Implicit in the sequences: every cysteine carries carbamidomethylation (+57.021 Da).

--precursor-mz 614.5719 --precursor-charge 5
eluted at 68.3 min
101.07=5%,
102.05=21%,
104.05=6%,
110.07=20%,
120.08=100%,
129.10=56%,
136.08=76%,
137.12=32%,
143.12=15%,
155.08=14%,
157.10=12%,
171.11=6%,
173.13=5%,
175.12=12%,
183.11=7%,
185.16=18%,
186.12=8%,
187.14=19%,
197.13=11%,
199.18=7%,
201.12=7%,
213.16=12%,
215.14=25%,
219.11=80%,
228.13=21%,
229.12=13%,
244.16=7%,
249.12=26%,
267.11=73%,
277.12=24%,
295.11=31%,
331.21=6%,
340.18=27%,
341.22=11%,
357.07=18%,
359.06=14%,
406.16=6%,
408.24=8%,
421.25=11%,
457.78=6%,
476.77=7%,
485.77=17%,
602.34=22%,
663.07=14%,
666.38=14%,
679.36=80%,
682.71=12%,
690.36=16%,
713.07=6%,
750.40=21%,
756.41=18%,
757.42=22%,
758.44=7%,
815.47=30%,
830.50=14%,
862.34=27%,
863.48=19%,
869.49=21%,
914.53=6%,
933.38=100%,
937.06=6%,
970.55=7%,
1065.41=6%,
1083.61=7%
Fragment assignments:
| m/z | ion |
|---|---|
| 175.12 | y1 |
| 331.21 | y3 |
| 679.36 | y7 |
| 340.18 | y7^2+ |
| 750.40 | y8 |
| 863.48 | y9 |
| 830.50 | y16^2+ |
| 937.06 | y18^2+ |
| 219.11 | b2 |
| 602.34 | b5 |
| 756.41 | b7 |
| 869.49 | b8 |
| 970.55 | b9 |
| 485.77 | b9^2+ |
| 1083.61 | b10 |
| 476.77 | b9-18^2+ |
| 341.22 | int LLN |
| 110.07 | immonium H |
| 120.08 | immonium F |
Possible peptides:
1) AFRNIPGITLLNVSKLNILKLAPGGHVGR | probable, 90%
Modified residues: none; Mass error: +3.1 ppm; Share of listed intensity explained: 36%; Cleavages seen: 13 of 28; From protein: Large ribosomal subunit protein uL4 (RPL4, P36578); Protein positions: 220-248; Order not shown by the fragments: A1-F2, R3-I5, P6-G7, N12-V13, S14-K20, P23-H26, V27-G28

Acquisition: Sample from Homo sapiens. enzyme=trypsin. Tandem mass spectra were obtained by HCD.